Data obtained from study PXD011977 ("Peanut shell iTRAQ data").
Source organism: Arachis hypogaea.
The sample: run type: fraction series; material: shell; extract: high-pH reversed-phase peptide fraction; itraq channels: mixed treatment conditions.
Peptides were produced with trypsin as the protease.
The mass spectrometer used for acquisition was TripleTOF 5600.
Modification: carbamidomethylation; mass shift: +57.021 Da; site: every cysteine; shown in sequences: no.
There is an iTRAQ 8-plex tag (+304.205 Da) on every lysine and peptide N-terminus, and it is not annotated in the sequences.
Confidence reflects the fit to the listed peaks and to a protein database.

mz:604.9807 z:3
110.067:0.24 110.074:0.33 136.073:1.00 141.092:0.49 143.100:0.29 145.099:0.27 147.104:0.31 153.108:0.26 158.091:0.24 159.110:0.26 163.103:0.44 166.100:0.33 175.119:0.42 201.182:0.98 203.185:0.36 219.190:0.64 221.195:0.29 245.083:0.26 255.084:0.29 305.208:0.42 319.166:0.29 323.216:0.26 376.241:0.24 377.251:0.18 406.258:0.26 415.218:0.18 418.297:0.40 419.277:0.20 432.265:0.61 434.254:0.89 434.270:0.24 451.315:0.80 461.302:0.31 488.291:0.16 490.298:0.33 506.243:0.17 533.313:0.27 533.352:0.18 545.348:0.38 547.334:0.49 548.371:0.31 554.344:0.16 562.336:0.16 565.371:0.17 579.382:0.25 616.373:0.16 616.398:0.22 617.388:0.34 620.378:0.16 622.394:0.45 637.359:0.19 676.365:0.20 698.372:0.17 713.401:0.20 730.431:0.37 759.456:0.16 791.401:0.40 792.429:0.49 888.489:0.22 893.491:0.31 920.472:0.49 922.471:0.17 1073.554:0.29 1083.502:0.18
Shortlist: {"ELEDEYNALIGSR": 0.99}
Modified residues: only the fixed ones
Elemental formula: C71[13C]7H125N20[15N]O28
Calculated mass: 1811.9208 Da
Error: -0.3 ppm
Source protein: 5'-nucleotidase domain-containing protein (Ahy_A01g000554, A0A445EKR7)
Location: 471-483
Measured neutral mass: 1811.920 Da
Order taken from the database: E3-D4, G11-S12
Ions assigned: 136.073 is imm. Y, 434.254 is b_1, 432.265 is y_4, 547.334 is b_2, 175.119 is y_1, 791.401 is b_4, 545.348 is y_5, 730.431 is y_7, 893.491 is y_8, 319.166 is y_3, 406.258 is a_1, 158.091 is y_1-17, 713.401 is y_7-17, 1083.502 is b_6, 616.373 is y_6